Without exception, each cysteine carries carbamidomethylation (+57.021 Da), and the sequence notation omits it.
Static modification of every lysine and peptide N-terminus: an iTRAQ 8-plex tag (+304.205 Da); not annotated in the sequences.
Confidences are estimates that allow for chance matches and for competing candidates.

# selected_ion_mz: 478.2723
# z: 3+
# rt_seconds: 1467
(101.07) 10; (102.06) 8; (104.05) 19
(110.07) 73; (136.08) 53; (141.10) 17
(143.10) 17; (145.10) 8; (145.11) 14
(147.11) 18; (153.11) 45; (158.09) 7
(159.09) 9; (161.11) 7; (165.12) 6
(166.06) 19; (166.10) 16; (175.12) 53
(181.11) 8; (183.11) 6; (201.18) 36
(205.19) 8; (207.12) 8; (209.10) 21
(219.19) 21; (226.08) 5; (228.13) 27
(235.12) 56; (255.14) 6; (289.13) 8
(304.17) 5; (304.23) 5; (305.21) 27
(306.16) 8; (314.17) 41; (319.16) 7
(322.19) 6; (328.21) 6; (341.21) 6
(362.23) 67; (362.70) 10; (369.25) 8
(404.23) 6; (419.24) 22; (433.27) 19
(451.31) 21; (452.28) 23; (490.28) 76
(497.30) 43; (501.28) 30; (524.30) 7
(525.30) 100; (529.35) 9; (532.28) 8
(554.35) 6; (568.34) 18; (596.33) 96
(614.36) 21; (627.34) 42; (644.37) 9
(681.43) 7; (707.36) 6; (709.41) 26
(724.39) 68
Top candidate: GYALPHAIMR (confidence 99%)
Mods: only the fixed ones | Mass error: -0.9 ppm | Intensity explained: 64% | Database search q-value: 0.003 | Observed mass: 1431.795 Da | Stretches of unproven order: none
Fragment ions:
- 175.12: y1 +R
- 306.16: y2 +M
- 419.24: y3 +I
- 490.28: y4 +A
- 627.34: y5 +H
- 314.17: y5 2+
- 724.39: y6 +P
- 362.70: y6 2+
- 362.23: b1 +G
- 525.30: b2 +Y
- 596.33: b3 +A
- 709.41: b4 +L
- 158.09: y1-NH3
- 289.13: y2-NH3
- 707.36: y6-NH3
- 497.30: a2
- 568.34: a3
- 181.11: internal HA-CO
- 207.12: internal PH-CO
- 209.10: internal HA
- 235.12: internal PH
- 322.19: internal HAI
- 104.05: imm. M
- 110.07: imm. H
- 136.08: imm. Y

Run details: Cleaved with trypsin. Run on Q Exactive.